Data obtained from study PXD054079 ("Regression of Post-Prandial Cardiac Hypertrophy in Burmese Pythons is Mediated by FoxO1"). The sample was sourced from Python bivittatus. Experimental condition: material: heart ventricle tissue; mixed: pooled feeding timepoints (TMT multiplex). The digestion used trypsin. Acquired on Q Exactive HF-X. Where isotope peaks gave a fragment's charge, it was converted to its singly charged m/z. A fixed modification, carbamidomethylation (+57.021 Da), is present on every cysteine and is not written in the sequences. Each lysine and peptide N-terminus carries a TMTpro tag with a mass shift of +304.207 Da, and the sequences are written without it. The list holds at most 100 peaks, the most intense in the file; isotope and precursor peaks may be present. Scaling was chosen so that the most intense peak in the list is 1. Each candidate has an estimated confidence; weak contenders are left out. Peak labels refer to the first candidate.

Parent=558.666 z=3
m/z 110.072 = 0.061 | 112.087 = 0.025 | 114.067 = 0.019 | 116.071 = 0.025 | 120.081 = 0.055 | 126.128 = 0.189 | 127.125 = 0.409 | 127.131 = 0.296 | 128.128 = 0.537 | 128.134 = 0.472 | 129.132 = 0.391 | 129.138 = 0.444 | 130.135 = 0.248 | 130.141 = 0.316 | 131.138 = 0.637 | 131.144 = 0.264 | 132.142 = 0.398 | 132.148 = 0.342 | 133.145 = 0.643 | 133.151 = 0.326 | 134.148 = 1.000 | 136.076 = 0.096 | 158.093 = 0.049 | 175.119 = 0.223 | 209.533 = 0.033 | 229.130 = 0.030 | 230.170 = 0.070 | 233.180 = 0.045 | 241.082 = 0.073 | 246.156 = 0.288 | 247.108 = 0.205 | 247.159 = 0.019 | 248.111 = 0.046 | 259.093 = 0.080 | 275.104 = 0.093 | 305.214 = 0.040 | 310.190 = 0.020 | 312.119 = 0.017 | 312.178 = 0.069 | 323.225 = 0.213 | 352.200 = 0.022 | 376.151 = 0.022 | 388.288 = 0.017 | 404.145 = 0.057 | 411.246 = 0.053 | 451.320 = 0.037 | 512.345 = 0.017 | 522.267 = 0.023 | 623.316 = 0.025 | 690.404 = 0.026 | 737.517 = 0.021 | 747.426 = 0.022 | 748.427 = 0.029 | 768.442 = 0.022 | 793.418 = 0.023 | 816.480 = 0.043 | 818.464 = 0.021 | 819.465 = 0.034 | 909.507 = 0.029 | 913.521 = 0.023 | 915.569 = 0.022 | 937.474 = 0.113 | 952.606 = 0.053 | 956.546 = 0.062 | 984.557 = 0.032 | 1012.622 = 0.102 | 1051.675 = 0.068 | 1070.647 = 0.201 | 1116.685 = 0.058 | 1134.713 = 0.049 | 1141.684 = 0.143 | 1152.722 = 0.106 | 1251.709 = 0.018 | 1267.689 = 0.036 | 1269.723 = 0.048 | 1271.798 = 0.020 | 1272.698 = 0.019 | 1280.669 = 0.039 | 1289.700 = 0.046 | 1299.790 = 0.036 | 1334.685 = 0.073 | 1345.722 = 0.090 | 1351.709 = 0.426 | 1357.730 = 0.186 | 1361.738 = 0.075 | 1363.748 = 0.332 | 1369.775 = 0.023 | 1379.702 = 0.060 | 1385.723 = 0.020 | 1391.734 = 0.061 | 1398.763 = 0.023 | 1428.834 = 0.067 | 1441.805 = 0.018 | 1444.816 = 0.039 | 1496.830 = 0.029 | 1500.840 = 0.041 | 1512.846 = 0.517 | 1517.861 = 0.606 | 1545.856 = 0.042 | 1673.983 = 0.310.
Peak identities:
175.119  y1 +R
246.156  y2 +A
522.267  y4 +FE
623.316  y5 +T
793.418  y7 +AV
937.474  y9 +GS
737.517  b1 +K
952.606  b4 +GSA
1051.675  b5 +V
1152.722  b6 +T
1299.790  b7 +F
1428.834  b8 +E
158.093  y1-NH3
229.130  y2-NH3
1134.713  b6-H2O
1271.798  a7
1673.983  precursor
112.087  R-NH3 immonium
120.081  F immonium
305.214  intact tag
126.128  tag reporter
127.125  tag reporter
127.131  tag reporter
128.128  tag reporter
128.134  tag reporter
129.132  tag reporter
129.138  tag reporter
130.135  tag reporter
130.141  tag reporter
131.138  tag reporter
131.144  tag reporter
132.142  tag reporter
132.148  tag reporter
133.145  tag reporter
133.151  tag reporter
134.148  tag reporter
247.159  y2 iso1
First choice: KGSAVTFEAR (very high)
Mods: only the fixed ones | Molecular formula: C62[13C]14H126N16[15N]4O21 | Intensity explained: 63% | Cleavages seen: 8 of 9 | Source protein: Alpha-2-macroglobulin-like protein 1 isoform X1 (LOC112540856, A0A9F5IQ02) | Residues: 110-119 | Species: Python bivittatus | Neutral mass: 1672.976 Da | Residues the ladder does not order: G2-S3